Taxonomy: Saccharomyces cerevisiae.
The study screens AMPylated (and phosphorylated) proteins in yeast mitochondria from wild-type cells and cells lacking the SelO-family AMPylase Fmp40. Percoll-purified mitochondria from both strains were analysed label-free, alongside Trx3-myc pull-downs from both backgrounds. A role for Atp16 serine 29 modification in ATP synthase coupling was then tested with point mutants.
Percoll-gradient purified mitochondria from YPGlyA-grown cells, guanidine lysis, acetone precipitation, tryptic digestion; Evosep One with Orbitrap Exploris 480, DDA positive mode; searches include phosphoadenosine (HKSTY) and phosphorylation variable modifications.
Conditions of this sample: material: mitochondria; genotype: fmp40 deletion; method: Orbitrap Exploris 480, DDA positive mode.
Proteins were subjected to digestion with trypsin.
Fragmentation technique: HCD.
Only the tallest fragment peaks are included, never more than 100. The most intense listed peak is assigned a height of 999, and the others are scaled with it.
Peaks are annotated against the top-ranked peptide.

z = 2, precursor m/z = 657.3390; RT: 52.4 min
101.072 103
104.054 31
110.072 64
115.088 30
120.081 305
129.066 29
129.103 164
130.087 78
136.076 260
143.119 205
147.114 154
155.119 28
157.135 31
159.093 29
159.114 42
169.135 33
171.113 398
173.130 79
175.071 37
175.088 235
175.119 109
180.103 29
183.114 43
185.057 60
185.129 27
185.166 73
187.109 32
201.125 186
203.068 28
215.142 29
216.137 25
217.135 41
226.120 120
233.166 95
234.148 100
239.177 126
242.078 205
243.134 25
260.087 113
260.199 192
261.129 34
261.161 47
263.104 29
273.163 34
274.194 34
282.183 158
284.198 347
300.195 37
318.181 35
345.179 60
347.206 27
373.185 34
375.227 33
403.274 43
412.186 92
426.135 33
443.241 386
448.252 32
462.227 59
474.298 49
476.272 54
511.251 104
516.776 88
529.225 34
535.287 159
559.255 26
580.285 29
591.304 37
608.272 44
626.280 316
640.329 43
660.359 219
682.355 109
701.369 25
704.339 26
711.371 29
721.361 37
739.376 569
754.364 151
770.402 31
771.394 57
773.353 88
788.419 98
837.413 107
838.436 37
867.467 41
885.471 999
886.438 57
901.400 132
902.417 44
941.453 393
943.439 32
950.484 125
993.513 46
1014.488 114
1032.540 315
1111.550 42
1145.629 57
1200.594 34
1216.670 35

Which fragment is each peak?
147.114 = y1+ +K | 234.148 = y2+ +S | 476.272 = y4+ +LE | 591.304 = y5+ +D | 754.364 = y6+ +Y | 901.400 = y7+ +M[Oxidation] | 1014.488 = y8+ +L | 1200.594 = y10+ +SV | 201.125 = b2+ +LS | 300.195 = b3+ +V | 129.103 = y1-H2O+ | 130.087 = y1-NH3+ | 216.137 = y2-H2O+ | 345.179 = y3-H2O+ | 950.484 = y8-CH4SO+ | 183.114 = b2-H2O+ | 282.183 = b3-H2O+ | 173.130 = a2+ | 104.054 = Imm-M | 136.076 = Imm-Y

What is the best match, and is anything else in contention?
  LSVLM[Oxidation]YDLESK, probability 0.99

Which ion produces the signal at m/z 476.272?
m/z 476.272 is assigned as y4+, that is, the last 4 residues (LESK), charge 1+.